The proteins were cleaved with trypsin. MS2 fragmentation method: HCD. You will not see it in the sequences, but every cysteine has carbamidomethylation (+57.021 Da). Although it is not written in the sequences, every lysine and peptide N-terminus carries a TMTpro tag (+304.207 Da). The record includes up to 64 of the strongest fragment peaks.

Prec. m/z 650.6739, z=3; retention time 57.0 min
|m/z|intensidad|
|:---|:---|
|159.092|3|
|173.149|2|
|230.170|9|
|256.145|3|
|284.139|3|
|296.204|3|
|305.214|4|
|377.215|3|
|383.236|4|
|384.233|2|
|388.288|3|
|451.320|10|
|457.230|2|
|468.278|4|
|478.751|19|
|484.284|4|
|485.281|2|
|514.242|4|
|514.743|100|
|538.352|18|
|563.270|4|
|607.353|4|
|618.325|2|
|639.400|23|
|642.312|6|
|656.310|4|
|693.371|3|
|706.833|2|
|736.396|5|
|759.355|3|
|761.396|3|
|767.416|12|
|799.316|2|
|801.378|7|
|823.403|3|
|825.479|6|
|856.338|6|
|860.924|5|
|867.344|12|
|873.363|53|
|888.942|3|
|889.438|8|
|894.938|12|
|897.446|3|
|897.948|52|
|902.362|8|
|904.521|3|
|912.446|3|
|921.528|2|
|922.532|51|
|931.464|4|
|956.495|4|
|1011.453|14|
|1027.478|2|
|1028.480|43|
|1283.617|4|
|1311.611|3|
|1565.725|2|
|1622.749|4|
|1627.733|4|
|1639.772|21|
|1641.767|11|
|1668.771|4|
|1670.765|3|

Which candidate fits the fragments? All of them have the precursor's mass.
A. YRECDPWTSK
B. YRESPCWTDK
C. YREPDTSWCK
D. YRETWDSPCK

A
Matched b and y fragment ions: 14 for A, 5 for B, 3 for C and 3 for D.

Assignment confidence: high, 99%
Marked peaks: 514.743 [b5++]; 922.532 [y5]; 1028.480 [b5]; 639.400 [y3]; 538.352 [y2]; 1011.453 [b5-NH3]; 451.320 [y1]; 825.479 [y4]; 736.396 [b3-NH3]; 305.214 [intact tag]; 656.310 [b7++]; 607.353 [b2-NH3]; 563.270 [b6++]; 1283.617 [a7]; 468.278 [b1]; 1311.611 [b7]; 284.139 [internal PW]; 904.521 [y5-H2O]; 256.145 [internal PW-CO]; 159.092 [immonium W]; 377.215 [b3++]; 706.833 [b8++]; 457.230 [b4++]